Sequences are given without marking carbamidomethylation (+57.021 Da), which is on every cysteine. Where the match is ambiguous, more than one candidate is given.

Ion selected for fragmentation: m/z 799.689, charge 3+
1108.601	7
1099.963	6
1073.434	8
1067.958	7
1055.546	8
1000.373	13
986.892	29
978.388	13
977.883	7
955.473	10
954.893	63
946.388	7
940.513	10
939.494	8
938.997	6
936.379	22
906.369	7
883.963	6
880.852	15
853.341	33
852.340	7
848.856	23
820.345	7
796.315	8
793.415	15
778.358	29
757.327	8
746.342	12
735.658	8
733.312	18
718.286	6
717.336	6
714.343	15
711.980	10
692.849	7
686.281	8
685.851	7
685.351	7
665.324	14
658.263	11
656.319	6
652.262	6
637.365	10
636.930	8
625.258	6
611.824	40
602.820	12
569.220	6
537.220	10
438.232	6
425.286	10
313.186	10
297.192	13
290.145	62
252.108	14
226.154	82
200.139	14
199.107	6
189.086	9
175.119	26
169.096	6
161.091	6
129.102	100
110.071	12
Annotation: [(110.071, "imm(H)"), (175.119, "y1"), (200.139, "b2"), (290.145, "y2"), (297.192, "b3"), (425.286, "b4"), (438.232, "internal PKPD"), (537.220, "y10-CH4SO++"), (569.220, "y10++"), (625.258, "y5"), (637.365, "b6"), (686.281, "y14-CH4SO++"), (718.286, "y14++"), (733.312, "y23+++"), (778.358, "prec-CH4SO+++"), (796.315, "y7"), (820.345, "y18-CH4SO++"), (848.856, "y19-CH4SO++"), (852.340, "y18++"), (853.341, "y8"), (880.852, "y19++"), (936.379, "y9-CH4SO"), (954.893, "y21-CH4SO++"), (977.883, "y21-H2O++"), (978.388, "y21-NH3++"), (986.892, "y21++"), (1000.373, "y9"), (1073.434, "y10-CH4SO")]
Top candidate: KAPKPDGPGGGPGGSHM(+15.99)GGNYGDDR, probability 99%
Mods: oxidation on M17; Formula: C98H149N33O36S; Matched intensity: 49%; From protein: RNA-binding protein FUS (FUS, P35637); Location: 448-472; Measured neutral mass: 2396.045 Da

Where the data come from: Derived from Homo sapiens. The sample: clinical group: histologically normal; time: adult; material: frontal cortex; extract: basic reversed-phase peptide fractionation; method: basic reversed-phase fractionation, LTQ Orbitrap Elite; fraction: 07. How were the ions fragmented? By HCD.